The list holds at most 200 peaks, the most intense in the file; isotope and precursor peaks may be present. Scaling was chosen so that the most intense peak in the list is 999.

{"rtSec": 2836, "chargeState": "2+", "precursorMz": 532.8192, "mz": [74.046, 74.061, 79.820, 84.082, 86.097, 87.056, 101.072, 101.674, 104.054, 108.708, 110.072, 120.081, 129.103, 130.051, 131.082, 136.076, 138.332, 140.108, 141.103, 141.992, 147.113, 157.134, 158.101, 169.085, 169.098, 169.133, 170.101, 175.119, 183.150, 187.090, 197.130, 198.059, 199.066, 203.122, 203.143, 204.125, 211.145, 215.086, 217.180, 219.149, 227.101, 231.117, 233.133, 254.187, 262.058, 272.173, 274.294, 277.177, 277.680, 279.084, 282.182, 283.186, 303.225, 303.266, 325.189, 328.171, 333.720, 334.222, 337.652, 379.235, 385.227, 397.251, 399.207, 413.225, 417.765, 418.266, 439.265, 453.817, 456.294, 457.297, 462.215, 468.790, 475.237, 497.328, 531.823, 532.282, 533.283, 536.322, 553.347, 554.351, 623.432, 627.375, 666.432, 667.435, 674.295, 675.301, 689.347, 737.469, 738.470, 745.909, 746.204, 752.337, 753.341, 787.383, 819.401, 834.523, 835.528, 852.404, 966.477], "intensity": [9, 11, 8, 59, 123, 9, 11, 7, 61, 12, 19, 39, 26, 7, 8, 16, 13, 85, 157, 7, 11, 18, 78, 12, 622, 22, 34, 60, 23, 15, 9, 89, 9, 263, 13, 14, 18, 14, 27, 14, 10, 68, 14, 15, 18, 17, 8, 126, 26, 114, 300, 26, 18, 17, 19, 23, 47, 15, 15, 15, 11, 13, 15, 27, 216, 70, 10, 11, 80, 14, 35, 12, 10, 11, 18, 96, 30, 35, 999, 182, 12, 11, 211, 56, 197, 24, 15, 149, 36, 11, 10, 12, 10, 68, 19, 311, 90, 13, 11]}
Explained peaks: 175.119 y1 +R, 456.294 y3 +PK(+56.03), 553.347 y4 +P, 277.177 y4++, 666.432 y5 +L, 333.720 y5++, 737.469 y6 +A, 834.523 y7 +P, 417.765 y7++, 231.117 b2 +MV, 328.171 b3 +P, 399.207 b4 +A, 439.265 y3-NH3, 536.322 y4-NH3, 203.122 a2, 141.103 PA-CO internal, 169.098 PA internal, 169.133 VP-CO internal, 183.150 LP-CO internal, 197.130 VP internal, 211.145 LP internal, 254.187 PK(+56.03)-CO internal, 282.182 PK(+56.03) internal, 379.235 PPK(+56.03) internal, 86.097 immonium L/I, 104.054 immonium M, 170.101 PA internal isotope, 204.125 a2 isotope, 277.680 y4++ isotope, 283.186 PK(+56.03) internal isotope, 334.222 y5++ isotope, 418.266 y7++ isotope, 457.297 y3 isotope, 554.351 y4 isotope, 667.435 y5 isotope, 738.470 y6 isotope, 835.528 y7 isotope
Peptide matches:
1. MVPALPPK(+56.03)R - 0.90
Modified residues: propionylation on K8; Molecular formula: C49H85N13O11S; Theoretical neutral mass: 1063.6212 Da; Bonds covered: 6 of 8; From protein: Sorting nexin-8 (SNX8, Q9Y5X2); Position in protein: 128-136; Organism: Homo sapiens

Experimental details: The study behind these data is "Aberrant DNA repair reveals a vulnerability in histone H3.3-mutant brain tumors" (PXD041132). Sample organism: Homo sapiens. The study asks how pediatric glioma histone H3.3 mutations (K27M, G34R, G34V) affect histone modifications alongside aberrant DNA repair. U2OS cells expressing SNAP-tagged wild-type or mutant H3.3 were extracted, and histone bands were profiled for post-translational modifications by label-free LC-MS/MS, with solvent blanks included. Sample details: strain: U2OS; material: cells (histone gel bands from total extract). Protein cleavage by trypsin. The mass spectrometer used was Q Exactive HF, with HCD as the fragmentation method.